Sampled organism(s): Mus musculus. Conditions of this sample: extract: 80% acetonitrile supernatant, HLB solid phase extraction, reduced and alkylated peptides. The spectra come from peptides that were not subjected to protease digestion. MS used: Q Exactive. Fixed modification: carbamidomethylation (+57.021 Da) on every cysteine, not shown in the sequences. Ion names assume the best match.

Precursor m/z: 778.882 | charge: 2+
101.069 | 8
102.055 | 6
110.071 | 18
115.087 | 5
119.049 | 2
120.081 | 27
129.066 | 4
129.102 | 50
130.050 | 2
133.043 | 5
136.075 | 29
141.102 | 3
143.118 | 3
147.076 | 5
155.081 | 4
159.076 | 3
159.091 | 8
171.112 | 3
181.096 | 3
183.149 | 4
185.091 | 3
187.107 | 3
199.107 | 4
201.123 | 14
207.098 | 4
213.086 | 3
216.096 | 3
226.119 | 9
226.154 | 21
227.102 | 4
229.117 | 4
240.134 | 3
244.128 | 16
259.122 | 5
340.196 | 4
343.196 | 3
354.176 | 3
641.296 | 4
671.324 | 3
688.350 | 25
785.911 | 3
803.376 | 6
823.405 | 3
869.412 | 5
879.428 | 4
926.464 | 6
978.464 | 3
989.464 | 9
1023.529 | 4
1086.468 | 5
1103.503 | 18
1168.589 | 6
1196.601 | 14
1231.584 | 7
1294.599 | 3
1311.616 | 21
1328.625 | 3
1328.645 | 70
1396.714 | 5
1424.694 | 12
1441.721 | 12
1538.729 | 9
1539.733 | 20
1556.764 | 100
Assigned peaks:
- 688.350: y5
- 803.376: y6
- 989.464: y7
- 1103.503: y8
- 1231.584: y9
- 1328.645: y10
- 1441.721: y11
- 229.117: b2
- 869.412: b7
- 1424.694: b11
- 671.324: y5-17
- 1086.468: y8-17
- 1311.616: y10-17
- 201.123: a2
- 1396.714: a11
- 1556.764: prec
- 340.196: internal PKN
- 159.091: W immonium
Leading candidate: DLPKNWDWRNVN (confidence 99%)
Theoretical neutral mass: 1555.7532 Da | Bonds covered: 8 of 11 | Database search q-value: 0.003 | Species: Mus musculus | Neutral mass: 1555.749 Da | Order not shown by the fragments: W8-V11